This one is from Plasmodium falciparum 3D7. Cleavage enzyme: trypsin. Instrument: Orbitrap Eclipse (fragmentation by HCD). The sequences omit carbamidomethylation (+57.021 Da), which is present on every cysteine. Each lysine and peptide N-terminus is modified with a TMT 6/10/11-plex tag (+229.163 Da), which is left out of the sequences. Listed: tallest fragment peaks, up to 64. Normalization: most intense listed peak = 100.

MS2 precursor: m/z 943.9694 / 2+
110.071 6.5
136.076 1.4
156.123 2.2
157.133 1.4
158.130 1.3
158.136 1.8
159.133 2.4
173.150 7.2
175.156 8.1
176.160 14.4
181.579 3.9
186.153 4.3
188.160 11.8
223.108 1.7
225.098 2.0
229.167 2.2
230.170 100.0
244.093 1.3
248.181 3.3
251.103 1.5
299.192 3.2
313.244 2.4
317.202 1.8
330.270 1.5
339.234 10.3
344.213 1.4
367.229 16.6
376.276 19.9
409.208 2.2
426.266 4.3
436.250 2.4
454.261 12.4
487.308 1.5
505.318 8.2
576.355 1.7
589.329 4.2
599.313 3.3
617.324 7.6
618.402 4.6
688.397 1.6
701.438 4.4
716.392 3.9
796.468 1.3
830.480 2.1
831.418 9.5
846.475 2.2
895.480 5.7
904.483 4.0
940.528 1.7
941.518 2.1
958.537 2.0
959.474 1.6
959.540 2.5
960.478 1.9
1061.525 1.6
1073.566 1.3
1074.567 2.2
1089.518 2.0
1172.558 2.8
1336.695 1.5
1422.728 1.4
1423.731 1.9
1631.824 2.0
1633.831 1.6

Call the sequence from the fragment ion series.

The neutral mass is 1885.924 Da for the 2+ precursor at m/z 943.9694.

y ladder, starting at 19.018 for water plus a proton, read from the C-terminus:
y1 376.276: +357.258 = K(+229.16)
y2 505.318: +129.042 = E
y3 618.402: +113.084 = L/I
What remains between the final y ion and the whole peptide (MH+)? 1268.53 = a stretch that the mass alone does not identify

b ladder from the N-terminus, baseline proton = 1.007:
b1 367.229: +366.222 = H with the terminal +229.16
b2 454.261: +87.032 = S
b3 617.324: +163.063 = Y
b4 716.392: +99.068 = V
b5 831.418: +115.026 = D
b6 959.474: +128.056 = Q

Given the precursor mass, the b ion at 959.474 and the y ion at 618.402 break bonds that are 310.06 apart: a stretch that the mass alone does not identify

The steps fix HSYVDQ<gap 310.06>LEK, where a mass stands for residues that they leave open. Any L could be I.

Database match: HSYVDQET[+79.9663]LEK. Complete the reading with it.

- ET[+79.9663]: calculated 310.057, observed 310.06
Whole peptide: calculated 1885.923 Da, measured 1885.924.

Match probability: 99%
Matched peaks: Imm-H at 110.071, Imm-Y at 136.076, tag ion at 230.170, a1 at 339.234, b1 at 367.229, y1 at 376.276, a2 at 426.266, b2-H2O at 436.250, b2 at 454.261, y2-H2O at 487.308, y2 at 505.318, a3 at 589.329, b3-H2O at 599.313, b3 at 617.324, y3 at 618.402, a4 at 688.397, y4-H3PO4 at 701.438, b4 at 716.392, y5-H3PO4 at 830.480, b5 at 831.418, y6-H3PO4 at 958.537, b6 at 959.474, b6 isotope at 960.478, y7-H3PO4 at 1073.566, y10-H3PO4 at 1422.728, y10-H3PO4 isotope at 1423.731